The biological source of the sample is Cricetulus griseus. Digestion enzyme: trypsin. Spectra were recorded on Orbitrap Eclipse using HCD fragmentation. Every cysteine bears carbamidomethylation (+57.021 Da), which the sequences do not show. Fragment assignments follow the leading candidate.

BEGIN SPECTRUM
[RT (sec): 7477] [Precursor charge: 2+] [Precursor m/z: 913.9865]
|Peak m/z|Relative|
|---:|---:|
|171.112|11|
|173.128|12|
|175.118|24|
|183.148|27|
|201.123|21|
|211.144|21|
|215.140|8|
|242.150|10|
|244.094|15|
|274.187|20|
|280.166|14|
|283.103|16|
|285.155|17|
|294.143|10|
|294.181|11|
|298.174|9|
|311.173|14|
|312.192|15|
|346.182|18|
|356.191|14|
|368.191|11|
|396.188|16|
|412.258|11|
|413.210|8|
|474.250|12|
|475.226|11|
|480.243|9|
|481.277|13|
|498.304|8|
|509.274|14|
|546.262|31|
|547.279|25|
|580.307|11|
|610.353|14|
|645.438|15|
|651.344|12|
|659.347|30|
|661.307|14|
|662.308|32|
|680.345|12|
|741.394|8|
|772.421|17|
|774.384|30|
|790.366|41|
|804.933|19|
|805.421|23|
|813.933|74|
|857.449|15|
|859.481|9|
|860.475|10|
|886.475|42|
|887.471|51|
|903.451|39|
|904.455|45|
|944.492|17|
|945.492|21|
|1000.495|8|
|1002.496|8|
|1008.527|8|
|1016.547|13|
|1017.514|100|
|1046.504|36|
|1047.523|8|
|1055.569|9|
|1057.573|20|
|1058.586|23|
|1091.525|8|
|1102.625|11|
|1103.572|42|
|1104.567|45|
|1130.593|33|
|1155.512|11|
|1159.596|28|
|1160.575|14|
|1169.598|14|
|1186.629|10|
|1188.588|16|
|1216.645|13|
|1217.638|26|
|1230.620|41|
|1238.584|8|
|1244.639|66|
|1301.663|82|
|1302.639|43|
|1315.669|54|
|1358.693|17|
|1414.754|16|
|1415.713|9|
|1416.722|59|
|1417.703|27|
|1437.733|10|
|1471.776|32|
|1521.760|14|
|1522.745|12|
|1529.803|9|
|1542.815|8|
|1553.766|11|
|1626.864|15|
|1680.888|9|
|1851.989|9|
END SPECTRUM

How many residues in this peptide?
The peptide is 17 residues long.

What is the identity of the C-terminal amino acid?
Arginine, symbol R.

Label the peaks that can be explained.
  175.118 y1 +R
  346.182 y3 +NG
  475.226 y4 +E
  546.262 y5 +A
  659.347 y6 +L
  772.421 y7 +L
  886.475 y8 +N
  1017.514 y9 +M
  1130.593 y10 +L
  1244.639 y11 +N
  1315.669 y12 +A
  1416.722 y13 +T
  1529.803 y14 +L
  1626.864 y15 +P
  813.933 y15 2+
  857.449 y16 2+ +S
  201.123 b2 +LS
  298.174 b3 +P
  1000.495 y9-NH3
  804.933 y15-H2O 2+
  805.421 y15-NH3 2+
  280.166 b3-H2O
  173.128 a2
  294.181 internal PLT-H2O
  312.192 internal PLT
  412.258 internal NLLA
  610.353 internal PLTANL

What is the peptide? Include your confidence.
{"LSPLTANLMNLLAENGR": 0.99}
Probably co-isolated: RNDFQLIGIQDGYLSLLQDSGEVR/3 at m/z 912.80, with y2 274.187, y5 547.279, b5 661.307, y6 662.308, b6 774.384, y7 790.366, b7 887.471, y8 903.451, b8 944.492, b9 1057.573, y10 1103.572, y11 1216.645